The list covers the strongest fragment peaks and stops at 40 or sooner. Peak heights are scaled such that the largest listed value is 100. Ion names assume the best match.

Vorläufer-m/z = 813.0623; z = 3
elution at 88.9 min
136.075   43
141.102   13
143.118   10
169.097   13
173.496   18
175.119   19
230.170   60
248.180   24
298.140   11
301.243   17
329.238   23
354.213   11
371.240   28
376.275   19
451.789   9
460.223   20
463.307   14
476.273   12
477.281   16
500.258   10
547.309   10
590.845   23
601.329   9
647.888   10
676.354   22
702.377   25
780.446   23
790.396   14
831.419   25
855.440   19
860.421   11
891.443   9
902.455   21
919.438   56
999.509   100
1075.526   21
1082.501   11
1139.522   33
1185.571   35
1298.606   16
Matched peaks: 175.12 (y1+), 371.24 (y3+), 601.33 (y5+), 702.38 (y6+), 831.42 (y7+), 902.46 (y8+), 999.51 (y9+), 500.26 (y9++), 1185.57 (y11+), 329.24 (b1+), 476.27 (b2+), 547.31 (b3+), 676.35 (b4+), 790.40 (b5+), 919.44 (b6+), 1082.50 (b7+), 1139.52 (b8+), 354.21 (y3-NH3+), 855.44 (b6-CH4SO+), 1075.53 (b8-CH4SO+), 301.24 (a1+), 891.44 (a6+), 141.10 (internal-PA-CO), 169.10 (internal-PA), 298.14 (internal-EPA), 136.08 (immonium Y), 230.17 (whole tag)
Interpretation: [+229.1629]-VM[+15.9949]AENEYGIGEPAETTEPVR (prob. 99%)
Modifications: a TMT 6/10/11-plex tag on the N-terminus and oxidation on M2 | Chemical formula: C101[13C]4H166N25[15N]O38S | Calculated mass: 2436.1682 Da | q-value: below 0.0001 | Measured neutral mass: 2436.165 Da | Order taken from the database: G10-E11, T16-E17, P18-V19

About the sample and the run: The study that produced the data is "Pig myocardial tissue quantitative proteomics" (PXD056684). Origin (species): Sus scrofa domesticus. Recorded for this sample: strain: Large White; material: myocardial tissue. The protein sample was treated with trypsin for digestion. Note that the data were acquired on Orbitrap Fusion with HCD fragmentation.